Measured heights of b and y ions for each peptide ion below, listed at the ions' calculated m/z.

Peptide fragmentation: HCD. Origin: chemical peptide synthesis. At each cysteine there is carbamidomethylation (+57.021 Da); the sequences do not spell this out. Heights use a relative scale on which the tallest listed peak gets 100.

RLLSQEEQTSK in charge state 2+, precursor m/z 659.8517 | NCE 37
1) 147.113(58) <y1>
2) 234.145(91) <y2>
3) 270.192(10) <b2>
4) 299.687(3) <b5++>
5) 335.193(51) <y3>
6) 364.208(11) <b6++>
7) 383.277(39) <b3>
8) 428.730(9) <b7++>
9) 463.251(11) <y4>
10) 470.309(20) <b4>
11) 492.759(2) <b8++>
12) 543.283(7) <b9++>
13) 592.294(9) <y5>
14) 598.367(45) <b5>
15) 721.336(4) <y6>
16) 727.410(79) <b6>
17) 849.395(2) <y7>
18) 856.452(100) <b7>
19) 936.427(5) <y8>
20) 984.511(42) <b8>
21) 1049.511(3) <y9>
22) 1085.559(16) <b9>
23) 1162.595(2) <y10>
24) 1172.591(11) <b10>

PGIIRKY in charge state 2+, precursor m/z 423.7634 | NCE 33
1) 155.081(20) <b2>
2) 182.081(14) <y1>
3) 268.166(4) <b3>
4) 310.176(7) <y2>
5) 333.227(4) <b6++>
6) 375.237(4) <y6++>
7) 466.277(6) <y3>
8) 537.351(2) <b5>
9) 579.361(25) <y4>
10) 665.446(2) <b6>
11) 692.445(21) <y5>
12) 749.467(100) <y6>

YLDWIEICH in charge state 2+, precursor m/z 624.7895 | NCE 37
1) 156.077(70) <y1>
2) 277.155(27) <b2>
3) 316.107(100) <y2>
4) 392.182(30) <b3>
5) 429.191(35) <y3>
6) 558.234(32) <y4>
7) 578.261(3) <b4>
8) 671.318(24) <y5>
9) 857.397(13) <y6>
10) 972.424(17) <y7>
11) 1085.508(5) <y8>